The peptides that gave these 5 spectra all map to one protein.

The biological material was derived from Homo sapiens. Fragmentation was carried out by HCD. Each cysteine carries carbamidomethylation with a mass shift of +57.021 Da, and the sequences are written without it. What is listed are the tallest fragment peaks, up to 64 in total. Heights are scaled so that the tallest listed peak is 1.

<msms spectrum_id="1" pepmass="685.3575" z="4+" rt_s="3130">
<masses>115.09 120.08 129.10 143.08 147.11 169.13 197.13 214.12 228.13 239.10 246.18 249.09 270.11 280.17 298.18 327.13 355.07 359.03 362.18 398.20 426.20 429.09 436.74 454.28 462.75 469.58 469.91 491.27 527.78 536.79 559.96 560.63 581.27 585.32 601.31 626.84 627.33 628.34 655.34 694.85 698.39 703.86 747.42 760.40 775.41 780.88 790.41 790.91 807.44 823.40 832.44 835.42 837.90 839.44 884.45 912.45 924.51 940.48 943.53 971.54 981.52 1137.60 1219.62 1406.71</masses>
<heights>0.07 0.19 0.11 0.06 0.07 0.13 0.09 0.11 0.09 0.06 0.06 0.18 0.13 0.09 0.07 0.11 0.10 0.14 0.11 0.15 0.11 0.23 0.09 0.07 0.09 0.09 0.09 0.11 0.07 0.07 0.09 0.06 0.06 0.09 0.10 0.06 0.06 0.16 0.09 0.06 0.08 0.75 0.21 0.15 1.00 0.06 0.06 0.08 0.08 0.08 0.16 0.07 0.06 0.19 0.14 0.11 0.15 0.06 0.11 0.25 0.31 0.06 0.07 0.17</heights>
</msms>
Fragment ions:
immonium F	120.08
y1-H2O	129.10
y1	147.11
int PV-CO	169.13
int PV	197.13
int GVG	214.12
y2	246.18
int TM(+15.99)	249.09
int PGD	270.11
int PVT-H2O	280.17
int PVT	298.18
int PGDG	327.13
int TM(+15.99)L	362.18
int PGDGV	426.20
b8++	436.74
y4	454.28
y8++	462.75
y14+++	469.58
y14+++ M+1	469.91
y9++	491.27
b10-H2O++	527.78
b10++	536.79
y5	585.32
b11-H2O++	601.31
b6	628.34
y13++	655.34
y14-H2O++	694.85
y6	698.39
y14++	703.86
a7	747.42
y15++	760.40
b7	775.41
y17++	884.45
y8	924.51
a9	943.53
b9	971.54
y9	981.52
y11	1137.60
b11	1219.62
y14	1406.71
Putative IDs:
  VRVEGSFPVTM(+15.99)LPGDGVGPELMHAVK: 99%

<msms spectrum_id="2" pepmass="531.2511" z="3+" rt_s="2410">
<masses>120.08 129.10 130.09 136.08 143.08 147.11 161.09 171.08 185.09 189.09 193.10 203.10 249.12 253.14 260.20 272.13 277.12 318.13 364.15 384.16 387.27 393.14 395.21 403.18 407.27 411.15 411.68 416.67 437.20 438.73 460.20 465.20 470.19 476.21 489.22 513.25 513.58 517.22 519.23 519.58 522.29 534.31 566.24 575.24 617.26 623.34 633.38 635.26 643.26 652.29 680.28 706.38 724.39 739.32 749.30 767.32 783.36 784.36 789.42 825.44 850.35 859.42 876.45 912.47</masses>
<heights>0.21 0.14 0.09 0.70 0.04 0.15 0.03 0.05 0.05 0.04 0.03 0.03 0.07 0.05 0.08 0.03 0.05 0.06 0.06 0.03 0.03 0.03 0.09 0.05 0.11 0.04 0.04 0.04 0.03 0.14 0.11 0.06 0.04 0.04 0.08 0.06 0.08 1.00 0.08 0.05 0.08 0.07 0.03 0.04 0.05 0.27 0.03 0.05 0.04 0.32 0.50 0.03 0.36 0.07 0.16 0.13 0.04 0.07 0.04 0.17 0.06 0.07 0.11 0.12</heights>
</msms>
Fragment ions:
immonium F	120.08
y1-H2O	129.10
y1-NH3	130.09
immonium Y	136.08
y1	147.11
int ST-CO	161.09
int ST-H2O	171.08
int TT-H2O	185.09
int ST	189.09
int TT	203.10
y2	260.20
b2	272.13
int TTD	318.13
int TDF	364.15
b7++	384.16
b3	403.18
y3	407.27
b4	460.20
int TTDF	465.20
b9-H2O++	476.21
a5	489.22
b5	517.22
y4	522.29
y5	623.34
a6	652.29
b6	680.28
y6-H2O	706.38
y6	724.39
a7	739.32
b7-H2O	749.30
b7	767.32
y7	825.44
b8-H2O	850.35
y8	912.47
Putative IDs:
  RDMGGYSTTTDFIK: 99%

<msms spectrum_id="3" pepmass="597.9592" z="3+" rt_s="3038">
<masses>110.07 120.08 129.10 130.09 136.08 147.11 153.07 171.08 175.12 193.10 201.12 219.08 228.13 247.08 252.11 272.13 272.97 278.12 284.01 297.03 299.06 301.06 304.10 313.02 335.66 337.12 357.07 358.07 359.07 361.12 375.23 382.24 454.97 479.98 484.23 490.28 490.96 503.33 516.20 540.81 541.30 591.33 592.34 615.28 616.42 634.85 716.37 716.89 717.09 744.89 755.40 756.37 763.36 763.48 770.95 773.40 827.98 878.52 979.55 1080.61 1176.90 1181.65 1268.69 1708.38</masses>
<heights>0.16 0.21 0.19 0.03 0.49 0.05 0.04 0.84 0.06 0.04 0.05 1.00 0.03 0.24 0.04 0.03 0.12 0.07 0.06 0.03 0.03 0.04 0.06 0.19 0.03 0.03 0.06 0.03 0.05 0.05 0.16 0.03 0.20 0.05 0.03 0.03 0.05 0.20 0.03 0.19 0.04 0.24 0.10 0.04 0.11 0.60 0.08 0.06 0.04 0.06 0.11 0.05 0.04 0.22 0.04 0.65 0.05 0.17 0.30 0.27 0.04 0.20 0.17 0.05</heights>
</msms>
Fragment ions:
immonium F	120.08
immonium Y	136.08
a2	219.08
b2	247.08
int GGY	278.12
b3	304.10
b4	361.12
y4	375.23
y7++	382.24
y9++	490.28
y5	503.33
y10++	540.81
y11++	591.33
y6	616.42
y12++	634.85
y13++	716.37
y14++	744.89
y7	763.48
y15++	773.40
y8	878.52
y9	979.55
y10	1080.61
y11	1181.65
y12	1268.69
Putative IDs:
  DMGGYSTTTDFIKSVIG: 90%

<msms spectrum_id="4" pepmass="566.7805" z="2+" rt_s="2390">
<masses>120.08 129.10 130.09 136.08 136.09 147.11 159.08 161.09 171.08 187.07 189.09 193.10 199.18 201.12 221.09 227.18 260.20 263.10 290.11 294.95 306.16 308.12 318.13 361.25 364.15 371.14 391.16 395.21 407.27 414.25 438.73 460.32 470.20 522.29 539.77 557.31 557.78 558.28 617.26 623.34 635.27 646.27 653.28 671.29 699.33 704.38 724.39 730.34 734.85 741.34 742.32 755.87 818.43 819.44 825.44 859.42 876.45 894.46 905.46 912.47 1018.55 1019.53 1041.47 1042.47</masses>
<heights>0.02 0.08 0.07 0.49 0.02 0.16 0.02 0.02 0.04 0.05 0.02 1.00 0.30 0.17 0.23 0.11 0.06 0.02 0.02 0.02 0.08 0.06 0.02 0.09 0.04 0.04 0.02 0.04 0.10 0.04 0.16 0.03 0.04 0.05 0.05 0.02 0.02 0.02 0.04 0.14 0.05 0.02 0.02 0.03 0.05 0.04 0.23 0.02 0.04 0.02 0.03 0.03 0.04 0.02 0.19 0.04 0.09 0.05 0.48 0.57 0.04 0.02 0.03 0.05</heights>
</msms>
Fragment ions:
immonium F	120.08
y1-H2O	129.10
y1-NH3	130.09
immonium Y	136.08
y1	147.11
int ST-CO	161.09
int ST-H2O	171.08
int ST	189.09
a2	193.10
b2	221.09
y2	260.20
int DF	263.10
b3-H2O	290.11
b3	308.12
int TTD	318.13
int TDF	364.15
b4-H2O	391.16
y3	407.27
y4	522.29
parent-H2O++	557.78
parent-H2O++ M+1	558.28
y5	623.34
y6	724.39
y7	825.44
y8-H2O	894.46
y8	912.47
Putative IDs:
  GYSTTTDFIK: 99%

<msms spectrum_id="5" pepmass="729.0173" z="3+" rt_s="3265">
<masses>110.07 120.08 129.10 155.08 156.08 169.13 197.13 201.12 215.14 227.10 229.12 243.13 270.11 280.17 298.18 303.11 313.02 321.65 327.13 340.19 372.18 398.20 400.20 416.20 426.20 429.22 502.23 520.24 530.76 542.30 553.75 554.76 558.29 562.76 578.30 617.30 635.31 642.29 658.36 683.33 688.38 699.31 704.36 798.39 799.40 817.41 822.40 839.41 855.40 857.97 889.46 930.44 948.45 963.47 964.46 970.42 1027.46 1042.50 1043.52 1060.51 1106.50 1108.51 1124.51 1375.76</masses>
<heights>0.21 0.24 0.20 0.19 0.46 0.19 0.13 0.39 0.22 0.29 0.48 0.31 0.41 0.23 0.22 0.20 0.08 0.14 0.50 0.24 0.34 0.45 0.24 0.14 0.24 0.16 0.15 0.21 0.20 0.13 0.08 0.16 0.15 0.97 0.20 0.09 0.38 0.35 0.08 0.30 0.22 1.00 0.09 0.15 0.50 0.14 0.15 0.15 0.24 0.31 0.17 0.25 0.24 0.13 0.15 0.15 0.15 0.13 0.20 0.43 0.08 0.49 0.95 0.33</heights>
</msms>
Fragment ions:
immonium H	110.07
immonium F	120.08
int PG	155.08
y1	156.08
int PV-CO	169.13
int PV	197.13
a2	201.12
int EL-CO	215.14
int PE	227.10
b2	229.12
int EL	243.13
int PGD	270.11
int PVT-H2O	280.17
int PVT	298.18
y2	303.11
y5++	321.65
int PGDG	327.13
int PEL	340.19
y3	416.20
int PGDGV	426.20
int PVTM	429.22
b5-H2O	502.23
b5	520.24
y11-CH4SO++	530.76
int PVTML	542.30
y11-H2O++	553.75
y11++	562.76
y5-CH4SO	578.30
b6	617.30
y6-CH4SO	635.31
y5	642.29
y6	699.31
y7	798.39
b8-H2O	799.40
b8	817.41
y8	855.40
b9-H2O	930.44
b9	948.45
y9	970.42
y10	1027.46
b10-H2O	1043.52
y11-CH4SO	1060.51
y11-H2O	1106.50
y11	1124.51
Putative IDs:
  VEGSFPVTMLPGDGVGPELM(+15.99)H: 99%

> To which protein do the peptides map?
Isocitrate dehydrogenase [NAD] subunit beta, mitochondrial (IDH3B, O43837).

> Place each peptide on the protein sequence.
VRVEGSFPVTMLPGDGVGPELMHAVK (43-68), VEGSFPVTMLPGDGVGPELMH (45-65), RDMGGYSTTTDFIK (361-374), DMGGYSTTTDFIKSVIG (362-378), GYSTTTDFIK (365-374).

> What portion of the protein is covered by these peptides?
Coverage by residue: 44 of 385 (11%).